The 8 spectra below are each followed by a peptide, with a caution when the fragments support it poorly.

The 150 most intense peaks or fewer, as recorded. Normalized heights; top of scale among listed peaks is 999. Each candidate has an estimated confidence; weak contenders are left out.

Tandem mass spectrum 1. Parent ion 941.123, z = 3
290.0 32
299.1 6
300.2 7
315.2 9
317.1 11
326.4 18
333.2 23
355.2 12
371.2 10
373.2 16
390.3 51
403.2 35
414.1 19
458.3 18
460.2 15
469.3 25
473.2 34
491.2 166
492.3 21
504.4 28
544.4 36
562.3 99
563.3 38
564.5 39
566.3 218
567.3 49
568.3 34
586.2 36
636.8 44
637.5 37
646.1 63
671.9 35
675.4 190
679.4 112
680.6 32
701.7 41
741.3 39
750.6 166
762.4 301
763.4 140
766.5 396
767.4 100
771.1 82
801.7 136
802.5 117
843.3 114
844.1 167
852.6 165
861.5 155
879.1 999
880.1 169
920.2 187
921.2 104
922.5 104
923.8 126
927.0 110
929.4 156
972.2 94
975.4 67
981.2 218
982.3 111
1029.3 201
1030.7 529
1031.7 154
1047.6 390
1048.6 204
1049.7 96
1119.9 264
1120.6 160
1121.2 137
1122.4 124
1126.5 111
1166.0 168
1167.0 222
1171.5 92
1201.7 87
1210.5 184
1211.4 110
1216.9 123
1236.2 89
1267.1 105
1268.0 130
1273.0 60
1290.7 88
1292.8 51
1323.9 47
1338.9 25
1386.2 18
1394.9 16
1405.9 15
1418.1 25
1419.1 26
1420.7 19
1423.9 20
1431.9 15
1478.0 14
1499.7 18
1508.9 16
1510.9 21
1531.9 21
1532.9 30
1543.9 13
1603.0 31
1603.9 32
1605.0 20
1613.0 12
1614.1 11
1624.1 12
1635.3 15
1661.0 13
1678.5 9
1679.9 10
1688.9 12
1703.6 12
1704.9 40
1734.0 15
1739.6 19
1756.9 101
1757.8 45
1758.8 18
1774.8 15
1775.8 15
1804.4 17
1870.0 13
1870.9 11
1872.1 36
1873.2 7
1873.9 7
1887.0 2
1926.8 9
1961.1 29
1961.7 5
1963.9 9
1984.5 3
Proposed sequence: (cam)-MQDLDEDATLTQLATAWVSLATGGEK (prob. 0.30) / M(cam)QDLDEDATLTQLATAWVSLATGGEK (prob. 0.10) / MQD(cam)LDEDATLTQLATAWVSLATGGEK (prob. 0.10) / MQDLDED(cam)ATLTQLATAWVSLATGGEK (prob. 0.10)
The site of the modification is ambiguous.
Annotation, assuming the first: 879.1 = b16-H2O²⁺, 1030.7 = b18²⁺, 766.5 = b13²⁺ or y15²⁺, 1047.6 = y10, 762.4 = y8, 981.2 = b17²⁺, 1048.6 = y10 isotope, 675.4 = y7, 1166.0 = b21²⁺, 491.2 = y5, 852.6 = b15²⁺, 861.5 = y9, 763.4 = y8 isotope, 801.7 = b14²⁺, 1216.9 = b22²⁺, 1756.9 = b16-H2O, 562.3 = y6, 972.2 = b17-H2O²⁺, 1171.5 = b10-H2O, 1236.2 = b23-H2O²⁺, 1290.7 = y13, 1201.7 = y12-H2O, 975.4 = b8, 390.3 = y4, 563.3 = y6 isotope, 544.4 = y6-H2O, 473.2 = y5-H2O, 1961.1 = b17, 333.2 = y3, 1531.9 = y15, 492.3 = y5 isotope

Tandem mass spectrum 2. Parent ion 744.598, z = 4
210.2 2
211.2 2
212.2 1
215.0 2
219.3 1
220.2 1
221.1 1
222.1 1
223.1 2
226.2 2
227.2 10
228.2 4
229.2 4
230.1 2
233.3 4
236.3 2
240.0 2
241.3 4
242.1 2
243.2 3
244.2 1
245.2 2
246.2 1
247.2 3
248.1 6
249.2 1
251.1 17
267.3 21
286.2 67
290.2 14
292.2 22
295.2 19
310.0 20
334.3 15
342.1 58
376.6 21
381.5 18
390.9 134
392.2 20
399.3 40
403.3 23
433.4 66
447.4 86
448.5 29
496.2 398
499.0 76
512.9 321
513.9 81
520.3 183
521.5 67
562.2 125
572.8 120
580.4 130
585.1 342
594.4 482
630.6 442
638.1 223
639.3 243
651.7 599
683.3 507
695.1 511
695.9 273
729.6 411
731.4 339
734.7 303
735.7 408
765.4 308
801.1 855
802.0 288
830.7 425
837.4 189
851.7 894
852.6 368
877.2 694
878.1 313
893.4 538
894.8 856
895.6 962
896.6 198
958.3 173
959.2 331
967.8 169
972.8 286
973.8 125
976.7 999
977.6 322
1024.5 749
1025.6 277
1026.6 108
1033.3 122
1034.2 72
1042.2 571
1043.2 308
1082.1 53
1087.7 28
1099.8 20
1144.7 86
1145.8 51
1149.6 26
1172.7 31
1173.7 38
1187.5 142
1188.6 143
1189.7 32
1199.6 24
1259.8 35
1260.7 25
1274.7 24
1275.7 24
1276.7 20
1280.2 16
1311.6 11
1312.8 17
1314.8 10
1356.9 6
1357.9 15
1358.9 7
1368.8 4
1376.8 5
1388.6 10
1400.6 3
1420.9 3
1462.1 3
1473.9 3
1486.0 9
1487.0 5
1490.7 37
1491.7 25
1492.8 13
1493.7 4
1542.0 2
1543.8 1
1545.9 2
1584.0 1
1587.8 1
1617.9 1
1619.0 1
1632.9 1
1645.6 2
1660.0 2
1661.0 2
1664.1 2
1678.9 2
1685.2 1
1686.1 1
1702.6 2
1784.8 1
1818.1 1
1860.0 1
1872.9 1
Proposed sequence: YKVEYPIMYSTDPEN(deam)GHIFNC(cam)IQR (prob. 0.90)
Cleavages seen: 13 of 23; Protein's organism: Homo sapiens
Annotation: 976.7 = y16²⁺, 851.7 = y14²⁺, 894.8 = y15²⁺, 801.1 = y13²⁺, 1024.5 = b8, 651.7 = y16³⁺, 1042.2 = y17²⁺, 893.4 = b7, 695.1 = y17³⁺ or y11²⁺, 683.3 = b5, 594.4 = b9²⁺, 496.2 = y12³⁺, 512.9 = b8²⁺, 765.4 = y19³⁺, 1025.6 = b8 isotope, 638.1 = b10²⁺, 837.4 = y6, 520.3 = b4, 967.8 = y16-H2O²⁺ or y16-NH3²⁺, 1187.5 = b9, 390.9 = b6²⁺, 1033.3 = y17-H2O²⁺ or y17-NH3²⁺, 572.8 = y9²⁺, 447.4 = b7²⁺, 1144.7 = y9, 521.5 = b4 isotope, 286.2 = y2-NH3, 342.1 = b5²⁺, 1145.8 = y9 isotope, 399.3 = y3-NH3, 1490.7 = b12, 1087.7 = y8, 1491.7 = b12 isotope, 1274.7 = b10, 292.2 = b2

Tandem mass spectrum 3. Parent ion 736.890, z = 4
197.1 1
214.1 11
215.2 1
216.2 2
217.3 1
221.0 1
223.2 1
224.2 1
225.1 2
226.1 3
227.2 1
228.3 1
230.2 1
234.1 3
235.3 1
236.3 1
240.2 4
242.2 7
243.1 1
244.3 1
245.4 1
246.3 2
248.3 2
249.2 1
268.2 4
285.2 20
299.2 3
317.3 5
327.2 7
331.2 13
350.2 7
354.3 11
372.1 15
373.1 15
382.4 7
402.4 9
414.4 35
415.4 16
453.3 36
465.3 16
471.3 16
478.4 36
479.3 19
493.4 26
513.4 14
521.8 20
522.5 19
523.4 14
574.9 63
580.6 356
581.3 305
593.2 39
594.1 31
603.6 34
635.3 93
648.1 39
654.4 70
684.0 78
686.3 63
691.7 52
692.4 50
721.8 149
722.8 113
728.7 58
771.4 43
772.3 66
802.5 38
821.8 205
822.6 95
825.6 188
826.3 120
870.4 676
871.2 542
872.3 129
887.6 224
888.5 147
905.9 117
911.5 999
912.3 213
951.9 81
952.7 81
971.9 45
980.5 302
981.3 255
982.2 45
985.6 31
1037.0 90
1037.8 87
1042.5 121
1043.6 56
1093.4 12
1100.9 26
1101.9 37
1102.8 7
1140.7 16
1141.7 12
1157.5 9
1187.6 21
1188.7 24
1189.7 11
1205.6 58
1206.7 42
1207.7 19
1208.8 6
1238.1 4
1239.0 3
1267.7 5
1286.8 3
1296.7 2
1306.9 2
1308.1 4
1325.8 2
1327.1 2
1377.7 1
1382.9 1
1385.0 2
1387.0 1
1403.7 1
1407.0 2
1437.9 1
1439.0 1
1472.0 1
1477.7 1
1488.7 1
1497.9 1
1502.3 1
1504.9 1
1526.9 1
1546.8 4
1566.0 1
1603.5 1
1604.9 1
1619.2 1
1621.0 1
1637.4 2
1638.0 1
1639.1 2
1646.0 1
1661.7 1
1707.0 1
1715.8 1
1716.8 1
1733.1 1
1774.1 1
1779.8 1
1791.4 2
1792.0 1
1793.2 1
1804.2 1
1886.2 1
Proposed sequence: NVASVC(cam)LQIGYPTVASVPHSIIN(deam)GYKR (prob. 0.90)
Cleavages seen: 12 of 26
Annotation: 911.5 = y25³⁺, 870.4 = y16²⁺, 580.6 = y16³⁺, 980.5 = y18²⁺, 887.6 = y24³⁺, 821.8 = y15²⁺ or b16-H2O²⁺, 825.6 = y22³⁺, 721.8 = y13²⁺, 1042.5 = b10, 635.3 = y17³⁺, 1037.0 = y19²⁺, 951.9 = y17²⁺, 654.4 = y18³⁺, 772.3 = y21³⁺, 1205.6 = b11, 1043.6 = b10 isotope, 691.7 = y19³⁺, 771.4 = y14²⁺, 1206.7 = b11 isotope, 593.2 = y10²⁺, 453.3 = b5-H2O, 985.6 = b9, 493.4 = b9²⁺, 1100.9 = y20²⁺, 1188.7 = b11-NH3, 1187.6 = b11-H2O, 521.8 = b10²⁺, 1189.7 = b11-NH3 isotope

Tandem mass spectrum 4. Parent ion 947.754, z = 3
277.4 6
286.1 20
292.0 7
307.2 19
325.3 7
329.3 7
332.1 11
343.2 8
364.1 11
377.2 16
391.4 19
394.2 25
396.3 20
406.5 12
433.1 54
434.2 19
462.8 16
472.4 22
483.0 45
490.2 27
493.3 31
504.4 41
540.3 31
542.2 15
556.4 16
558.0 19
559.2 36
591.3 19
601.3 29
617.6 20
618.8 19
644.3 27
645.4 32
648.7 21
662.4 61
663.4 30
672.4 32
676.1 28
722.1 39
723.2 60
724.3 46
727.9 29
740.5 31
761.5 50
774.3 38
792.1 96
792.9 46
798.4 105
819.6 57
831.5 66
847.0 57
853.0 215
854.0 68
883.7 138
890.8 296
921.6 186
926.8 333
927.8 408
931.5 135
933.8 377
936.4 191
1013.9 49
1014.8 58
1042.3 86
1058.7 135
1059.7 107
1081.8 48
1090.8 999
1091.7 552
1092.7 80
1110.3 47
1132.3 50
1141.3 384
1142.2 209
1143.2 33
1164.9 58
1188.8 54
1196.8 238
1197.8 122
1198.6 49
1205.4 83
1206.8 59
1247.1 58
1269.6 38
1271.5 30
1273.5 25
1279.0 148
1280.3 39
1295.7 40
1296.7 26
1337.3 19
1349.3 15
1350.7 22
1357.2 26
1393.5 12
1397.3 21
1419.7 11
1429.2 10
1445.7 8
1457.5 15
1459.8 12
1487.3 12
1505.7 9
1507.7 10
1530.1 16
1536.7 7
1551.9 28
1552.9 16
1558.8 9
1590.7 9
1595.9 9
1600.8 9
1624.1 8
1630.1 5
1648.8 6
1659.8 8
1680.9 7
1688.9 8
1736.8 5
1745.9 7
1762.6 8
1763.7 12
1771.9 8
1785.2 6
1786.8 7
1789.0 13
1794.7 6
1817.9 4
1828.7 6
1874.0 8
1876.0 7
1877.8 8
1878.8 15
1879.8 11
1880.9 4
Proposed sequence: (carb)-ELFQTPGHTEESM(ox)TDDKITEVSC(cam)K (prob. 0.85)
Cleavages seen: 13 of 23; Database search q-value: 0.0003; Protein's organism: Homo sapiens
Annotation: 1090.8 = y19²⁺, 1141.3 = y20²⁺, 890.8 = y23³⁺, 853.0 = y22³⁺, 936.4 = b8-NH3 or y16-NH3²⁺, 1279.0 = y22²⁺, 798.4 = b7-H2O, 1042.3 = y18²⁺, 1205.4 = y21²⁺, 662.4 = b5, 723.2 = y6, 433.1 = b3, 1295.7 = y11, 722.1 = y12²⁺, 1269.6 = y22-H2O²⁺, 540.3 = y9²⁺, 493.3 = y4, 663.4 = b5 isotope, 676.1 = y17³⁺, 644.3 = b5-H2O, 1296.7 = y11 isotope, 394.2 = y3, 286.1 = b2, 434.2 = b3 isotope

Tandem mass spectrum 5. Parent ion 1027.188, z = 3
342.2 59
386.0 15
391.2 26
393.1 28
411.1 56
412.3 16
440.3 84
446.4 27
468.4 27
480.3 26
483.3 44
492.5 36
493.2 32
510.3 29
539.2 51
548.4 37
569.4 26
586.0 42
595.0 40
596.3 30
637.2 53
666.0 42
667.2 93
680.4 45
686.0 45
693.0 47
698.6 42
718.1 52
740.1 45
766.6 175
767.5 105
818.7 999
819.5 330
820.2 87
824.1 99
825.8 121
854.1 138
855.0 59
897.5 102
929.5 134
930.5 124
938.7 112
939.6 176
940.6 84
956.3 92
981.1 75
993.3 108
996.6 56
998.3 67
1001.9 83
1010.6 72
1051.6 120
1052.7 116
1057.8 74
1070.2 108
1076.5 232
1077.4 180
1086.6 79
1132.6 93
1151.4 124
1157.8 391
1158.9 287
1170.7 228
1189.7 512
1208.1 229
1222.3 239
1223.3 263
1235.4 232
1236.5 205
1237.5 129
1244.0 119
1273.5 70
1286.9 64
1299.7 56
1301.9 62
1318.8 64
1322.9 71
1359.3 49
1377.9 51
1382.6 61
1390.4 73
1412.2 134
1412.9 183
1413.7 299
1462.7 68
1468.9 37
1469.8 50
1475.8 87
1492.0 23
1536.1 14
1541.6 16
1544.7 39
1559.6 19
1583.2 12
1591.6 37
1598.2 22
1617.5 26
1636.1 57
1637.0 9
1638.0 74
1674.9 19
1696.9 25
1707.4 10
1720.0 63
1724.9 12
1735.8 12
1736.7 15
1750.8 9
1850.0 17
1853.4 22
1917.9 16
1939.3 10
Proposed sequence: (carb)-NVPEIAVYPAFEAPPQYVLPTYEMAVK (prob. 0.40)
Annotation: 818.7 = y14²⁺, 1157.8 = y20²⁺, 1076.5 = y19²⁺, 1170.7 = b21²⁺, 766.6 = b7, 854.1 = y15²⁺, 1412.2 = y25²⁺, 929.5 = b8, 1051.6 = y9, 938.7 = y8, 767.5 = b7 isotope, 1132.6 = y10-H2O, 667.2 = b6, 820.2 = b15²⁺, 1636.1 = y14, 483.3 = b4, 596.3 = b5, 1637.0 = y14 isotope

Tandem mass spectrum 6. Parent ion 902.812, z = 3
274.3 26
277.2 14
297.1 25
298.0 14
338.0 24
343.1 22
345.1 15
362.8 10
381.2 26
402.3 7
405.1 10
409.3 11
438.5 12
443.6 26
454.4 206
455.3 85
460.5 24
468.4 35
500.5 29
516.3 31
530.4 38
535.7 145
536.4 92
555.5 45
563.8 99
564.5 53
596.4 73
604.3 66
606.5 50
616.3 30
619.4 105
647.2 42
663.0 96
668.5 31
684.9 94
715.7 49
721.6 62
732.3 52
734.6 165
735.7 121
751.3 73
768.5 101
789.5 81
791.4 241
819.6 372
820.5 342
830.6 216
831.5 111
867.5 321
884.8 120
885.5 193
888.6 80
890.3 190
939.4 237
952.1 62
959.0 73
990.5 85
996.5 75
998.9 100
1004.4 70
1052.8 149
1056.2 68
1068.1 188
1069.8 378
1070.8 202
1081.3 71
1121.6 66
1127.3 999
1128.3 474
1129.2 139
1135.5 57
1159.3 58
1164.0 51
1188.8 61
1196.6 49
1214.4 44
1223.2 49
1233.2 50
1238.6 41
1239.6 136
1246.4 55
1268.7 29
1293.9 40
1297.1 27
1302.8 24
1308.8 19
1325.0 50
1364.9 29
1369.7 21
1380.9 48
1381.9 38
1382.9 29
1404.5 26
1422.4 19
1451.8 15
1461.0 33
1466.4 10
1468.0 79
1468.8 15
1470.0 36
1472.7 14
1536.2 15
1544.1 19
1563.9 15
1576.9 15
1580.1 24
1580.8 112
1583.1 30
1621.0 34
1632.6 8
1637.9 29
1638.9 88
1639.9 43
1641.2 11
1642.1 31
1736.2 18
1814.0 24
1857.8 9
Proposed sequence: (carb)-TIPYSDKLFEMVLGPAAYNVPLPK (prob. 0.35)
Annotation: 1127.3 = b20²⁺, 1069.8 = y10, 819.6 = b14²⁺, 867.5 = b15²⁺, 791.4 = b13²⁺ or y15-H2O²⁺, 939.4 = b17²⁺, 830.6 = y7, 454.4 = y4, 1070.8 = y10 isotope, 734.6 = b12²⁺, 1052.8 = y10-NH3, 535.7 = y10²⁺, 1239.6 = y12, 1580.8 = b13, 619.4 = b10²⁺, 563.8 = y11²⁺, 684.9 = b11²⁺, 455.3 = y4 isotope, 1470.0 = y14, 1637.9 = b14

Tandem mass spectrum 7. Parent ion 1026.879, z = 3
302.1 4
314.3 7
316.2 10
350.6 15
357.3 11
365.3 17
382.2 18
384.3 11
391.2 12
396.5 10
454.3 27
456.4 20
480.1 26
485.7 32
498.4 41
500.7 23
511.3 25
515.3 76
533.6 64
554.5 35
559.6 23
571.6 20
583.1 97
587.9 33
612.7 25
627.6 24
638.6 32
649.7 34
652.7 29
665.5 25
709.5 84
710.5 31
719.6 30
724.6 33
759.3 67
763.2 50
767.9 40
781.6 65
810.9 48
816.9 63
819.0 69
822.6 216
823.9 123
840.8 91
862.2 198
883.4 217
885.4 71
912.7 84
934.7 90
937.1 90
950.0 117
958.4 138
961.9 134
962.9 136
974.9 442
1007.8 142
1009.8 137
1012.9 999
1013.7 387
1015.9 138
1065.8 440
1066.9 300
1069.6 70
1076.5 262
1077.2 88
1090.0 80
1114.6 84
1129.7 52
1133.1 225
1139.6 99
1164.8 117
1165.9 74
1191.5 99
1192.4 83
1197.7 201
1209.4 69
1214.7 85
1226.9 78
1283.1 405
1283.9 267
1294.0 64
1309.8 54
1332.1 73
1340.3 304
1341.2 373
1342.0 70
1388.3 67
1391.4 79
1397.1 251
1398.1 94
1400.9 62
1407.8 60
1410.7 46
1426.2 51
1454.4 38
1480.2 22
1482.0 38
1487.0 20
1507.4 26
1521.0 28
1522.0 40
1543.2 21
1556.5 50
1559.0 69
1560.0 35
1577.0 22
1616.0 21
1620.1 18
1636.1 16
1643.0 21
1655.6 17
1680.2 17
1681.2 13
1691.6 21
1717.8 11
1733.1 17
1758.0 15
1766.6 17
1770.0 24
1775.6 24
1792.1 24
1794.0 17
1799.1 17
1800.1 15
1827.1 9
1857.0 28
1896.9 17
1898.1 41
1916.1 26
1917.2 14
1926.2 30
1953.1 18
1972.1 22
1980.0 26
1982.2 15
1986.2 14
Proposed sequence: (carb)-DKLDGNELDLSLSDLNEVPVKELAALPK (prob. 0.85) / DK(carb)LDGNELDLSLSDLNEVPVKELAALPK (prob. 0.05)
The site of the modification is ambiguous.
Cleavages seen: 11 of 27
Annotation, assuming the first: 1065.8 = y10, 1283.1 = y24²⁺, 1340.3 = y25²⁺, 1066.9 = y10 isotope, 1076.5 = y20²⁺, 1397.1 = y26²⁺, 1133.1 = y21²⁺, 862.2 = y16²⁺, 1007.8 = b18²⁺, 958.4 = b17²⁺, 1009.8 = y19-H2O²⁺, 961.9 = y18²⁺, 1164.8 = y11, 1139.6 = b10-NH3, 583.1 = y11²⁺, 515.3 = b4, 1165.9 = y11 isotope, 1407.8 = y13, 1521.0 = y14

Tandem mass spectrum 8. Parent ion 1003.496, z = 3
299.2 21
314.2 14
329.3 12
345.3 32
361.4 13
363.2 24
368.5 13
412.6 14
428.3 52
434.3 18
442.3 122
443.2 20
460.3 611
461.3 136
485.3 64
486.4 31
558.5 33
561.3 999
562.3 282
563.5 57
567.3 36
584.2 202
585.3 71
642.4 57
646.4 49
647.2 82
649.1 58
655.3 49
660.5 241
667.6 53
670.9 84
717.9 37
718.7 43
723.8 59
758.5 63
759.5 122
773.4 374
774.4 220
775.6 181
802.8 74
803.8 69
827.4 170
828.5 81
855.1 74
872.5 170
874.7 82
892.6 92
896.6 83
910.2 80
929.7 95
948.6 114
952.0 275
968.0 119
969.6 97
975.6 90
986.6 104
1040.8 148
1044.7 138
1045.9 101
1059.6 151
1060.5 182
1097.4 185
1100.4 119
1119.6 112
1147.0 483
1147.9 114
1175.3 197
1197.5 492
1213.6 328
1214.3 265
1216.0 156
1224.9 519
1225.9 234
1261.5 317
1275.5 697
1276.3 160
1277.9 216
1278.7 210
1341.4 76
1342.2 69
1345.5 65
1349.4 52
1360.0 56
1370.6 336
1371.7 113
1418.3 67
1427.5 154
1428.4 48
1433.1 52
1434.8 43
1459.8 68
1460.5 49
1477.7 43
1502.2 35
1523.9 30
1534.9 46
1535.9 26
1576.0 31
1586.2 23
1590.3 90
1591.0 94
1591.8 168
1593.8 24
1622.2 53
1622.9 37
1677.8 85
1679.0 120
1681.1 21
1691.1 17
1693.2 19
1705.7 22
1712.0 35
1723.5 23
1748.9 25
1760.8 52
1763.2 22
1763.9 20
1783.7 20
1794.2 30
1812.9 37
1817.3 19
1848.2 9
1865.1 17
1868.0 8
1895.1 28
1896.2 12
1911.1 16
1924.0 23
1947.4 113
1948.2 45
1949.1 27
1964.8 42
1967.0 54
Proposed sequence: (carb)-ILGQEGDASYLASEISTWDGVIVTPSEK (prob. 0.85)
Cleavages seen: 16 of 27; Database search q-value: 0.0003; Protein's organism: Homo sapiens
Annotation: 561.3 = y5, 1275.5 = b24²⁺, 460.3 = y4, 1224.9 = b23²⁺, 773.4 = y7, 1370.6 = y26²⁺, 1213.6 = y23²⁺, 1261.5 = b12, 562.3 = y5 isotope, 660.5 = y6, 774.4 = y7 isotope, 1277.9 = y24²⁺, 584.2 = b5, 1175.3 = b22²⁺, 827.4 = b8, 872.5 = y8, 1059.6 = b10-H2O, 1040.8 = b19²⁺, 1044.7 = y10, 461.3 = y4 isotope, 442.3 = y4-H2O, 1677.8 = b16, 874.7 = y16²⁺, 828.5 = b8 isotope, 910.2 = y17²⁺, 585.3 = b5 isotope, 642.4 = y6-H2O, 1760.8 = b17-H2O, 1477.7 = b14, 1964.8 = b18, 567.3 = b5-NH3, 363.2 = y3, 299.2 = a3, 443.2 = y4-H2O isotope

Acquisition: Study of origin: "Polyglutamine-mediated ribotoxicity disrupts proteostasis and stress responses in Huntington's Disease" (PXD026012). The study covers Homo sapiens and Mus musculus. The enzyme used for digestion was trypsin. The fragment scans are low resolution (about ±0.5 m/z).